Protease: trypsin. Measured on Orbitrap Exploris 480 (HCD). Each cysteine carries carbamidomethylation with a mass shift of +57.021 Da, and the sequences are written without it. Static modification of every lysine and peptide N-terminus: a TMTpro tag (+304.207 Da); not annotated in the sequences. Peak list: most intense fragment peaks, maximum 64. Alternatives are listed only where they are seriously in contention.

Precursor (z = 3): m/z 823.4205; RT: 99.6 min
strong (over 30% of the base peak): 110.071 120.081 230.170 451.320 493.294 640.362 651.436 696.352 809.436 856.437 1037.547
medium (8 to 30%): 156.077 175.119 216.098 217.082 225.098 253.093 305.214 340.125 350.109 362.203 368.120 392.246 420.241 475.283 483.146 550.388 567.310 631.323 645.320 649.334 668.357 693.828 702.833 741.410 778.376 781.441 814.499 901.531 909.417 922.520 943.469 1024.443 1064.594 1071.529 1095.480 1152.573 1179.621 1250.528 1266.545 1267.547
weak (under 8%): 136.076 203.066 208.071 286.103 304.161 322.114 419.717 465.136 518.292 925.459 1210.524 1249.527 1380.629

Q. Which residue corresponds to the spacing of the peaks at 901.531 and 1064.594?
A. Here the gap is 163.063, a match for tyrosine (Y) with its residue mass of 163.063.

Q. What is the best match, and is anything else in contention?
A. {"DFEIIDN[Deamidated]HDYSYTVK": "very high"}

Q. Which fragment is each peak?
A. 451.320 y1 +K, 550.388 y2 +V, 651.436 y3 +T, 814.499 y4 +Y, 901.531 y5 +S, 1064.594 y6 +Y, 1179.621 y7 +D, 420.241 b1 +D, 567.310 b2 +F, 696.352 b3 +E, 809.436 b4 +I, 922.520 b5 +I, 1037.547 b6 +D, 1152.573 b7 +N[Deamidated], 645.320 b8 2+ +H, 702.833 b9 2+ +D, 909.417 b12 2+ +YSY, 693.828 b9-H2O 2+, 392.246 a1, 668.357 a3, 781.441 a4, 225.098 int(N[Deamidated]H-CO), 253.093 int(N[Deamidated]H), 368.120 int(DN[Deamidated]H), 483.146 int(DN[Deamidated]HD), 110.071 H immonium, 120.081 F immonium, 136.076 Y immonium, 305.214 whole tag

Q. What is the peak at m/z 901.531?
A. The peak at m/z 901.531 belongs to y5, i.e. the last 5 residues (SYTVK), charge 1+.

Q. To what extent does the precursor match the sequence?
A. Expected m/z 823.4207; deviation -0.3 ppm.